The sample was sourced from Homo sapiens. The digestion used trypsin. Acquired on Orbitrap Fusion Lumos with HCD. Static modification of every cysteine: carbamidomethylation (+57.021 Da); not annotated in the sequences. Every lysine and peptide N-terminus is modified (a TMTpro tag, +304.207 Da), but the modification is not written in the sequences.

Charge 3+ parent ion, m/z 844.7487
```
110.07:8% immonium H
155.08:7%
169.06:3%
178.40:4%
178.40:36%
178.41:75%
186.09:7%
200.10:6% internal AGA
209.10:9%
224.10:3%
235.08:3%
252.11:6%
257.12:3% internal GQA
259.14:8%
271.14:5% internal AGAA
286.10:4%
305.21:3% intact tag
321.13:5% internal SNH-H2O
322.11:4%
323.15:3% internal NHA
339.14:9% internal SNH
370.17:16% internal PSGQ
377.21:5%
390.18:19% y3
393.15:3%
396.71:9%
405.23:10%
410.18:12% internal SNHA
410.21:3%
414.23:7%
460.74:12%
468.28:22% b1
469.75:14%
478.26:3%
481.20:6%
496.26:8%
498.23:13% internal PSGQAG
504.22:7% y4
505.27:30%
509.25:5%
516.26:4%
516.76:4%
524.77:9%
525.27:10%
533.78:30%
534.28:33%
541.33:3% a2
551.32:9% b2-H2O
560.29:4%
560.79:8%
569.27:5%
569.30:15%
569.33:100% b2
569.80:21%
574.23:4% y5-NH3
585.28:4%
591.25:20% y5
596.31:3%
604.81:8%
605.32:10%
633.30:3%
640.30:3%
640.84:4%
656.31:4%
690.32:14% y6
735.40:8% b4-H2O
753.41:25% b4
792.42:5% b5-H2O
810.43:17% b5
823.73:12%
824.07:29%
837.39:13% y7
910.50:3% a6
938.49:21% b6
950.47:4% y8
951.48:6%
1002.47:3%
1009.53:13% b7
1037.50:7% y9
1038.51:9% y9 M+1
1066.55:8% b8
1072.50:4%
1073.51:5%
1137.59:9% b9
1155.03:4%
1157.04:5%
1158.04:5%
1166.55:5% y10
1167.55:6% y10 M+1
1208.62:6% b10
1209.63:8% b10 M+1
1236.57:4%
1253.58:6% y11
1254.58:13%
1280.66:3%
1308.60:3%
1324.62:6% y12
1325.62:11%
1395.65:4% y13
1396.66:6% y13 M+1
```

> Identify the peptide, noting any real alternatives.
YTPSGQAGAAASESLFVSNHAY (0.99)

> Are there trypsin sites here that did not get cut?
Count: 0.

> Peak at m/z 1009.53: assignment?
m/z 1009.53 represents b7, namely the first 7 residues (YTPSGQA), charge 1+.